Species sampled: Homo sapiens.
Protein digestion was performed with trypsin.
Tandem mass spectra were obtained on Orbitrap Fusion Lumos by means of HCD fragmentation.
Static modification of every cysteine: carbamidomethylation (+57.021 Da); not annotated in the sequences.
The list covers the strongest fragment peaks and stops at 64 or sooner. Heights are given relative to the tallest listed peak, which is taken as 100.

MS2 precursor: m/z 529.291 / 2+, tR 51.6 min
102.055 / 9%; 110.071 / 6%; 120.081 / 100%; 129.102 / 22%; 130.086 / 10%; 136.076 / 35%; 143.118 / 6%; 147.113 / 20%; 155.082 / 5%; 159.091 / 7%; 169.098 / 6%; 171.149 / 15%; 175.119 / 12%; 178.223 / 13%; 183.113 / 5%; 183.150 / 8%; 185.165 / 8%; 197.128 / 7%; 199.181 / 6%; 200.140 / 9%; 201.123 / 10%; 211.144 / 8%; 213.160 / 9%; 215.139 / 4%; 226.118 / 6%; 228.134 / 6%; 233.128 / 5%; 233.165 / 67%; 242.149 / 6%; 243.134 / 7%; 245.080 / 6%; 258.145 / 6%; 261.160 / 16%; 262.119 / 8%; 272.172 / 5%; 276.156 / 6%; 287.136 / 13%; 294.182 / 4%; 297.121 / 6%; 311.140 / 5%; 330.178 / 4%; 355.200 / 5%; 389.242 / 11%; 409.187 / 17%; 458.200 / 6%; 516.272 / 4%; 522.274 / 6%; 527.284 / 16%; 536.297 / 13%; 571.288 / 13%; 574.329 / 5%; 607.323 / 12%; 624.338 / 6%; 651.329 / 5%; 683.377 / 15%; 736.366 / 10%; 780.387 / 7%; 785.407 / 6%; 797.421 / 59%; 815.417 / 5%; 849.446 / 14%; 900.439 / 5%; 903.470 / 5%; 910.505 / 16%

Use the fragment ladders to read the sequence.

Taking the precursor at m/z 529.291 with its charge of 2+, we get a neutral mass of 1056.567 Da.

The y-ion series, read from the C-terminus, with a start of 19.018 (water plus a proton):
y1 147.113: +128.095 = K
y2 276.156: +129.043 = E
y3 389.242: +113.086 = L/I
y5 683.377: +294.135 = perhaps F + F
y6 797.421: +114.044 = N
y7 910.505: +113.084 = L/I
From the final y ion to the full peptide (MH+): 147.07 = F

The b-ion series, read from the N-terminus, with a start of 1.007 (one proton):
b2 261.160: +260.153 = a gap (could be F + L/I, in either order)
b4 522.274: +261.114 = a gap (could be F + N, in either order)

Given the precursor mass, the b ion at 522.274 and the y ion at 683.377 break bonds that are 147.07 apart: F
Given the precursor mass, the b ion at 522.274 and the y ion at 389.242 break bonds that are 147.07 apart: F

The sequence assigned to this spectrum is FLNFFLEK, and its computed mass is 1056.564 Da. Telling L from I takes more than these masses.

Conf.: 0.99
Peak assignments:
- imm(F), 120.081
- a2, 233.165
- y6, 797.421
- y1-H2O, 129.102
- y1, 147.113
- int. NFF, 409.187
- y7, 910.505
- b2, 261.160
- y5, 683.377
- y3, 389.242
- y1-NH3, 130.086
- int. LN-CO, 200.140
- imm(E), 102.055
- int. NF, 262.119
- y6-NH3, 780.387
- int. LE, 243.134
- int. LN, 228.134
- b4, 522.274
- y2-H2O, 258.145
- y2, 276.156
- b5-H2O, 651.329
- int. LE-CO, 215.139